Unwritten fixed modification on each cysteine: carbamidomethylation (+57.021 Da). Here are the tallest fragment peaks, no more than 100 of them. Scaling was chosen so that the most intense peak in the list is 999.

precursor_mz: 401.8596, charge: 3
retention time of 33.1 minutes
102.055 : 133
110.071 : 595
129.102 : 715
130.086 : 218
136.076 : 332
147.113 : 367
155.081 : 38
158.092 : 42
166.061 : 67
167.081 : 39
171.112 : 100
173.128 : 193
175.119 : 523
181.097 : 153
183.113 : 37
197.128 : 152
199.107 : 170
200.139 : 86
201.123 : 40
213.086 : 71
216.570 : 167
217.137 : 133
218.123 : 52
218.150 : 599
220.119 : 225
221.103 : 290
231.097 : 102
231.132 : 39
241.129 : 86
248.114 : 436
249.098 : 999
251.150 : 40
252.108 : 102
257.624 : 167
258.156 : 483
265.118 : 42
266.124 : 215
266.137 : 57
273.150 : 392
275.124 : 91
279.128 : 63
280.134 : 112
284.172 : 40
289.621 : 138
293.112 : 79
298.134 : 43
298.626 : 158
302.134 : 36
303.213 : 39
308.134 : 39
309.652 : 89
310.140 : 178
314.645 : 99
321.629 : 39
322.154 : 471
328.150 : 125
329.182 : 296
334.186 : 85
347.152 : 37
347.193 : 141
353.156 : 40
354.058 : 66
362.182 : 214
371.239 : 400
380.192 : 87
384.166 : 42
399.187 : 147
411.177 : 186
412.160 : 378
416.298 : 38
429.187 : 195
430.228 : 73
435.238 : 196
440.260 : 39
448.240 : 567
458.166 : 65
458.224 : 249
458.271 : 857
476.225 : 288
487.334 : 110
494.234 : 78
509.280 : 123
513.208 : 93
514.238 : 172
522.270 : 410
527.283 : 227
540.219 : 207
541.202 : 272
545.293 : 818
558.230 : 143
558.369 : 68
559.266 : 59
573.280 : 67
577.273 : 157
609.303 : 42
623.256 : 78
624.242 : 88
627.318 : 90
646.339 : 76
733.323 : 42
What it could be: {"QHYETPTEAK": "confident, 99%"}
Mods: none
Precursor mass error: +0.2 ppm
Bond coverage: 8 of 9
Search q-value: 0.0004
Neutral mass: 1202.557 Da
Order taken from the database: Q1-H2
Fragment assignments: immonium E at 102.055; immonium H at 110.071; y1-H2O at 129.102; y1-NH3 at 130.086; immonium Y at 136.076; y1 at 147.113; TP-CO internal at 171.112; TP-H2O internal at 181.097; TP internal at 199.107; y2-H2O at 200.139; y2-NH3 at 201.123; ET-H2O internal at 213.086; y2 at 218.150; ET internal at 231.097; b2-H2O at 248.114; b2-NH3 at 249.098; YE-CO internal at 265.118; b2 at 266.124; y5 2+ at 273.150; YE internal at 293.112; TEA internal at 302.134; ETP-H2O internal at 310.140; b5-NH3 2+ at 321.629; ETP internal at 328.150; y3-H2O at 329.182; y3 at 347.193; PTEA internal at 399.187; b3-H2O at 411.177; b3-NH3 at 412.160; b3 at 429.187; y4-H2O at 430.228; y4 at 448.240; y5-H2O at 527.283; b4-H2O at 540.219; b4-NH3 at 541.202; y5 at 545.293; b4 at 558.230; y6 at 646.339

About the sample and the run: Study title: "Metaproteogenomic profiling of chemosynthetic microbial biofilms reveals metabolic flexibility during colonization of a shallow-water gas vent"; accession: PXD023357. Conditions of this sample: organism: microbial mat metagenome (Epsilon- and Gammaproteobacteria); material: filamentous microbial biofilm; setting: shallow-water marine gas vent, about 3 m depth; extract: total protein, Laemmli buffer and urea, in-gel trypsin digest; method: label-free nanoLC-MS/MS, C18, Q Exactive HF, data-dependent acquisition. The peptides result from digestion with trypsin.